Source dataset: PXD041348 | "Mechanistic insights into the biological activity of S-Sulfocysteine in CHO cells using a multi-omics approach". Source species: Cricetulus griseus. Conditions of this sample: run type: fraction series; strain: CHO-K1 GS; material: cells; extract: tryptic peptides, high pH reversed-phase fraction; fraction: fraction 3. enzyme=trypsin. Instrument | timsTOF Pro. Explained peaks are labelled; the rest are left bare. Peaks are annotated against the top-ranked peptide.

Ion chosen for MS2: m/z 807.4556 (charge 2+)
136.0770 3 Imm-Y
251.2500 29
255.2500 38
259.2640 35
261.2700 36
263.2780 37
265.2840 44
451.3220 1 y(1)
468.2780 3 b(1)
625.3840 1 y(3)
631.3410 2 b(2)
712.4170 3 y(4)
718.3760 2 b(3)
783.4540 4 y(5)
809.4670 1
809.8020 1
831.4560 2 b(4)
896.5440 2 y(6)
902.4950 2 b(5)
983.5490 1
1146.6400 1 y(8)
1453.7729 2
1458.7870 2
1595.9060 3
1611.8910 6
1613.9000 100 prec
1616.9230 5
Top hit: (tmtpro)-YYSIASSSK(tmtpro) 90%
Mods: a TMTpro tag on the N-terminus and a TMTpro tag on K9; Share of listed intensity explained: 35%; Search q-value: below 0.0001; Neutral mass: 1612.897 Da